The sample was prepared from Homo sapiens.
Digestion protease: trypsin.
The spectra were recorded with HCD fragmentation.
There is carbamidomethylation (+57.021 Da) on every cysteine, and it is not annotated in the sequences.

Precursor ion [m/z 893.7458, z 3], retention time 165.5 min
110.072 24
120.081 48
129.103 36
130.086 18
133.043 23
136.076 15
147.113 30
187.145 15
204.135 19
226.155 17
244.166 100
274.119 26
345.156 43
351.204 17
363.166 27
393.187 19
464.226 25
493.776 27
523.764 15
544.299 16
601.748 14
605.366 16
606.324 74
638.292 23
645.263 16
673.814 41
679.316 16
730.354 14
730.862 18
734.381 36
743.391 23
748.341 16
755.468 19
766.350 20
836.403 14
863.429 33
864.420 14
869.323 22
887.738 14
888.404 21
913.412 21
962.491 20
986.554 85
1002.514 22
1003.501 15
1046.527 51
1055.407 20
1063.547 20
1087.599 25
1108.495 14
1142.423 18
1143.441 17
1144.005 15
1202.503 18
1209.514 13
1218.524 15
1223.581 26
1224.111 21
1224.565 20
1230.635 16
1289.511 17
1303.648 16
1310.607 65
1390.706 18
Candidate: PSAHASQSFCESSSETPFHFTLPK (very strong)
Mods: only the fixed ones; Elemental formula: C118H171N31O39S; Theoretical neutral mass: 2678.2071 Da; Organism: Homo sapiens; Observed mass: 2678.216 Da; Order taken from the database: P1-H4, S6-Q7, C10-E11, S14-E15, P17-H19, F20-L22
Peaks accounted for: 244.166 is y2+ | 986.554 is y8+ | 120.081 is immonium F | 129.103 is y1-H2O+ | 147.113 is y1+ | 493.776 is y8++ | 464.226 is b5+ | 1087.599 is y9+ | 110.072 is immonium H | 743.391 is int(PFHFTL) | 133.043 is immonium C(cam) | 913.412 is b9+ | 766.350 is b8+ | 393.187 is b4+ | 1390.706 is y12+ | 1202.503 is b11+ | 730.862 is y13-NH3++ | 130.086 is y1-NH3+ | 226.155 is y2-H2O+ | 1289.511 is b12+ | 645.263 is b12++ | 1303.648 is y11+ | 679.316 is b7+ | 605.366 is y5+ | 544.299 is y9++ | 748.341 is b8-H2O+ | 1218.524 is b22++ | 1144.005 is y20++ | 601.748 is b11++ | 887.738 is parent-H2O+++ | 1108.495 is y19++ | 730.354 is y13-H2O++ | 1209.514 is b22-H2O++
Another precursor seems to contribute: GFSAISCTVEGAPASFGK (2+), giving 204.135 is y2+ | 351.204 is y3+ | 363.166 is b4+ | 606.324 is y6+ | 734.381 is y8+ | 863.429 is y9+ | 962.491 is y10+ | 1063.547 is y11+ | 1310.607 is y13+